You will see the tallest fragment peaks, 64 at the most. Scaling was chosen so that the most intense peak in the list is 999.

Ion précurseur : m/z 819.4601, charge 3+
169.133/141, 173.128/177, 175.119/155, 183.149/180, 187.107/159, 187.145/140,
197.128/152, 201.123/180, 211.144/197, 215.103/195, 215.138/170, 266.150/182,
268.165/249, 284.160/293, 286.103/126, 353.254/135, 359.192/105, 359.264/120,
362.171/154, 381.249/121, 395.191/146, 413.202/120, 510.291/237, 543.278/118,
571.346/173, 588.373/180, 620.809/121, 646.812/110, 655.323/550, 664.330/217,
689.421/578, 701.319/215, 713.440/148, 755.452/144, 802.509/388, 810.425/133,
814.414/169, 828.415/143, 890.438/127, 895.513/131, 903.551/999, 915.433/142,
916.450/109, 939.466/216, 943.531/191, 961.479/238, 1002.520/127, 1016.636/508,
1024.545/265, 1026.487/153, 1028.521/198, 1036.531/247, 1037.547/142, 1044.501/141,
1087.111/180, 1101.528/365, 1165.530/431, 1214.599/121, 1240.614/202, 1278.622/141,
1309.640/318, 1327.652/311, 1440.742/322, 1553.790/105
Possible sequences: {"(ac)-LQELNRVESESLLTLTTQLVK": 0.40}
Identified fragments: 173.128 [SL-CO internal] | 187.145 [LT-CO internal] | 197.128 [LT-H2O internal] | 201.123 [SL internal] | 215.138 [LT internal] | 266.150 [b2-H2O] | 284.160 [b2] | 359.264 [y3] | 395.191 [b3-H2O] | 413.202 [b3] | 571.346 [y5-NH3] | 588.373 [y5] | 620.809 [b10++] | 655.323 [b11-H2O++] | 664.330 [b11++] | 689.421 [y6] | 802.509 [y7] | 895.513 [b7] | 903.551 [y8] | 1016.636 [y9] | 1024.545 [b8] | 1087.111 [y19++] | 1240.614 [b10] | 1309.640 [b11-H2O] | 1327.652 [b11] | 1440.742 [b12] | 1553.790 [b13]

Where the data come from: In terms of species, the sample is from Mus musculus. Recorded for this sample: strain: C57BL/6; material: jejunum enterocytes. Proteolysis was carried out with trypsin. Tandem mass spectra were obtained by HCD.